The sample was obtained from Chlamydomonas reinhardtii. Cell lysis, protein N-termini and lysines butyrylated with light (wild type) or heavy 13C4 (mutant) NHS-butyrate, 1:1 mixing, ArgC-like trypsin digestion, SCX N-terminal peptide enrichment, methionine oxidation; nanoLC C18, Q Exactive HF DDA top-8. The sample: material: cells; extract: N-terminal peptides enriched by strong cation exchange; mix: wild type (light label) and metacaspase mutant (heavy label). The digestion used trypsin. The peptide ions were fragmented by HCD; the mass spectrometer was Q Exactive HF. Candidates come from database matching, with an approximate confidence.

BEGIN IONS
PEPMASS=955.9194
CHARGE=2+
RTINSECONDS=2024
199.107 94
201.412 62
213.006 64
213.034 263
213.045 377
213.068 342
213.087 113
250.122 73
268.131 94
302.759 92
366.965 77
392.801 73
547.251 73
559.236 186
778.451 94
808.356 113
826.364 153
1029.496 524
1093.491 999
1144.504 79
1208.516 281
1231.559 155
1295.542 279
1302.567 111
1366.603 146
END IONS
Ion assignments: y7 = 808.356, y10 = 1093.491, y10^2 = 547.251, y11 = 1208.516, y12 = 1295.542, y13 = 1366.603, y16^2 = 826.364, y10-CH4SO = 1029.496, y12-CH4SO = 1231.559, internal-PT = 199.107, internal-DP = 213.087, internal-PTSASD = 559.236
Top hit: ATSPTSASDPSTSSTNM(ox)PR
Match probability: 90%
Mods: oxidation on M17 | Molecular formula: C74H123N23O34S | Theoretical neutral mass: 1909.8323 Da | Mass error: -4.2 ppm | Intensity explained: 63% | Bonds covered: 6 of 18 | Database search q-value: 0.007 | Protein: Phytanoyl-CoA dioxygenase (CHLRE_07g320900v5, A0A2K3DJ17) | Species: Chlamydomonas reinhardtii | Order not fixed by the main ion series: A1-S3, P4-S6, P10-T12, S13-R19